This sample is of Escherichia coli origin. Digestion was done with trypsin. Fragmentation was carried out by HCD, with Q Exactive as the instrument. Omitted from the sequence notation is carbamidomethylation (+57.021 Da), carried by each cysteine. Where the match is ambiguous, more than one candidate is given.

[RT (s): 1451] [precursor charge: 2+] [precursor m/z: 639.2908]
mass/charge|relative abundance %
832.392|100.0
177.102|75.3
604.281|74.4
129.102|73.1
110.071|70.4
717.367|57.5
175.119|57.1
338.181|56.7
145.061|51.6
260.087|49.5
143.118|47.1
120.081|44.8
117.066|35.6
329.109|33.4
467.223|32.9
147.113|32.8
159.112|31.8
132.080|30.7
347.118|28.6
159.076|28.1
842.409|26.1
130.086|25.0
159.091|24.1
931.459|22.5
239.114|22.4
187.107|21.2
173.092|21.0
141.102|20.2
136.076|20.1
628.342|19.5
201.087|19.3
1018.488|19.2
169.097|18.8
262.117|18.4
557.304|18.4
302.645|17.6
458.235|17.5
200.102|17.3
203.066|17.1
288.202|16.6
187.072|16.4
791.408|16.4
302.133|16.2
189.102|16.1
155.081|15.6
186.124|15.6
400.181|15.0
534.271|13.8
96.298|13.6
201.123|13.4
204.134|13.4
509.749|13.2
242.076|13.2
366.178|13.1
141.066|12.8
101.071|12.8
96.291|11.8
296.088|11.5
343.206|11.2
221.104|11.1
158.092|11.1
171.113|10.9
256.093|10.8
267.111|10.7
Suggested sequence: SGDSVDIHEYR
Assignment confidence: high
Modifications: none; Molecular formula: C53H80N16O21; Calculated monoisotopic mass: 1276.5684 Da; Error: -1.1 ppm; Share of listed intensity explained: 50%; Protein match: Cytochrome c-type biogenesis protein CcmF (ccmF, P33927); Location: 517-527; Protein's organism: Escherichia coli; Measured neutral mass: 1276.567 Da; Order taken from the database: S1-G2
Fragment annotation:
832.392 → y6
604.281 → y4
110.071 → H immonium
717.367 → y5
175.119 → y1
338.181 → y2
145.061 → b2
260.087 → b3
117.066 → a2
329.109 → b4-18
467.223 → y3
159.112 → int SV-28
347.118 → b4
931.459 → y7
187.107 → int SV
136.076 → Y immonium
1018.488 → y8
169.097 → int SV-18
203.066 → int DS
302.133 → int DSV
509.749 → y8^2+
242.076 → b3-18
366.178 → int DIH
158.092 → y1-17